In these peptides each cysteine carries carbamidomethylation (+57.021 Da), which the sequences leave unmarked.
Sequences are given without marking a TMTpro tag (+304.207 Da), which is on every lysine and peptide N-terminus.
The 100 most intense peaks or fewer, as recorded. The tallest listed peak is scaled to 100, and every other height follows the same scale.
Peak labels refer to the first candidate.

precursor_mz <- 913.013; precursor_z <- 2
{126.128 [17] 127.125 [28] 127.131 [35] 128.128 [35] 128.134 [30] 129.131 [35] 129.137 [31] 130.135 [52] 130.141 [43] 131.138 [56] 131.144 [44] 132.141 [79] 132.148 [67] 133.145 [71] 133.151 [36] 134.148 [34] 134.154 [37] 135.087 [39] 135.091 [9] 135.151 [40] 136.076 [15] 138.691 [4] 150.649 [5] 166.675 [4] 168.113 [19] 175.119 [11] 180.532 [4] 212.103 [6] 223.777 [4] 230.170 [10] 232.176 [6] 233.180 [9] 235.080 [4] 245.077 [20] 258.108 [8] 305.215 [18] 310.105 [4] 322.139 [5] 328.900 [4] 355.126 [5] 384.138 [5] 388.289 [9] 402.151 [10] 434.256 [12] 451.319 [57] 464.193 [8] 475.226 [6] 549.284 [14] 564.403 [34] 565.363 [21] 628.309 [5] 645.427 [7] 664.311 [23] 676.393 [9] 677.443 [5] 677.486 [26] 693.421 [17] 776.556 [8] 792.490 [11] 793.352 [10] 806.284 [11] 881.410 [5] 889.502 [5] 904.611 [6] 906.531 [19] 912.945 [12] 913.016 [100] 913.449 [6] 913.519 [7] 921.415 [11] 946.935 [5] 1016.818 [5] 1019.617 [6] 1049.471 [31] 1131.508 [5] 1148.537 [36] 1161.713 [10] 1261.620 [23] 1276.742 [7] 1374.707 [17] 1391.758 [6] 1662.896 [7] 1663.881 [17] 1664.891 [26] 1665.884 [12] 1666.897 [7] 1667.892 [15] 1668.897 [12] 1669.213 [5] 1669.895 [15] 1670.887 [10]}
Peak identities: 451.319 = y1, 564.403 = y2, 677.486 = y3, 776.556 = y4, 904.611 = y5, 1161.713 = y7, 1276.742 = y8, 1391.758 = y9, 434.256 = b1, 549.284 = b2, 664.311 = b3, 793.352 = b4, 921.415 = b5, 1049.471 = b6, 1148.537 = b7, 1261.620 = b8, 1374.707 = b9, 1131.508 = b7-NH3, 913.016 = precursor^2, 245.077 = DE internal, 258.108 = EQ internal, 305.215 = intact tag, 126.128 = reporter, 127.125 = reporter, 127.131 = reporter, 128.128 = reporter, 128.134 = reporter, 129.131 = reporter, 129.137 = reporter, 130.135 = reporter, 130.141 = reporter, 131.138 = reporter, 131.144 = reporter, 132.141 = reporter, 132.148 = reporter, 133.145 = reporter, 133.151 = reporter, 134.148 = reporter, 134.154 = reporter, 135.151 = reporter, 913.519 = precursor^2 iso1
Interpretation: EDDEQQVIIK
ID confidence: 0.99
Chemical formula: C67[13C]14H135N15[15N]4O27
Matched intensity: 72%
Bond coverage: 9 of 9
From protein: DmX-like protein 2 (Dmxl2, Q8BPN8)
Protein positions: 1821-1830
Taxon: Mus musculus
Observed mass: 1824.011 Da
Order not shown by the fragments: none

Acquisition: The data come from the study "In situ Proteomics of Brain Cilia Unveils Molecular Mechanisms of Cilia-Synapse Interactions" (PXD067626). Derived from Mus musculus. The sample: extract: streptavidin-enriched biotinylated proteins; fraction: fraction 2. Proteolysis was carried out with trypsin. Fragmentation type: HCD.